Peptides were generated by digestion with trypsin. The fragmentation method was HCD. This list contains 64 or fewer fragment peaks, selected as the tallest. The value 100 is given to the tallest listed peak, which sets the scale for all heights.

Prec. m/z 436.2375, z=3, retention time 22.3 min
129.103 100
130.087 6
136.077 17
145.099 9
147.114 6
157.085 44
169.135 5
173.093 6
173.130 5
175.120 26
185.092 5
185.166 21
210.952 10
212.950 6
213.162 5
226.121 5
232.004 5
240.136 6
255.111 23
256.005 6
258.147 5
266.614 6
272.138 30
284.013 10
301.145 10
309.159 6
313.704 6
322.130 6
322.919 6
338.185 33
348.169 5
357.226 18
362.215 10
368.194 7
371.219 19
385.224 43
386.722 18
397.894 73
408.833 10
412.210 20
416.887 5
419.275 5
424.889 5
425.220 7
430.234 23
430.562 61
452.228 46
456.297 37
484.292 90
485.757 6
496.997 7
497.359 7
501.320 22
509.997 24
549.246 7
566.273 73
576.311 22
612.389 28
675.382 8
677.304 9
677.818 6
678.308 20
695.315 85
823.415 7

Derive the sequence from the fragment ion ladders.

For precursor m/z 436.2375 and charge 3+: neutral mass 1305.691 Da.

Series: y; read from: C-terminus; start: water plus a proton (19.018):
y1 175.120: +156.102 = R
y2 338.185: +163.065 = Y
y3 452.228: +114.043 = N
y4 566.273: +114.045 = N
y5 695.315: +129.042 = E
y6 823.415: +128.100 = K
Step from the final y ion to the whole peptide (MH+): 483.28 = an unresolved gap

Start at 1.007 (a proton) and follow the b series from the N-terminus:
b2 272.138: +271.131 = a mass that would fit D + R
b3 385.224: +113.086 = L/I
b4 484.292: +99.068 = V
b5 612.389: +128.097 = K

Sequence with mass gaps: [271.131]LVKENNYR. L is written for L/I.

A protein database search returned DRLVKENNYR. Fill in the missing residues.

The gap of 271.131 is DR, calculated 271.128.
The whole peptide comes to 1305.679 Da, against 1305.691 measured.

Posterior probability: 0.99
Fragment ions: 136.077 imm(Y); 175.120 y1; 185.166 int LV-CO; 213.162 int LV; 240.136 int KE-H2O; 255.111 b2-NH3; 258.147 int KE; 272.138 b2; 338.185 y2; 357.226 a3; 362.215 b6-H2O^2; 368.194 b3-NH3; 371.219 b6^2; 385.224 b3; 397.894 y9^3; 412.210 y6^2; 430.234 precursor-H2O^3; 430.562 precursor-NH3^3; 452.228 y3; 456.297 a4; 484.292 b4; 497.359 int RLVK; 549.246 y4-NH3; 566.273 y4; 612.389 b5; 677.304 y5-H2O; 695.315 y5; 823.415 y6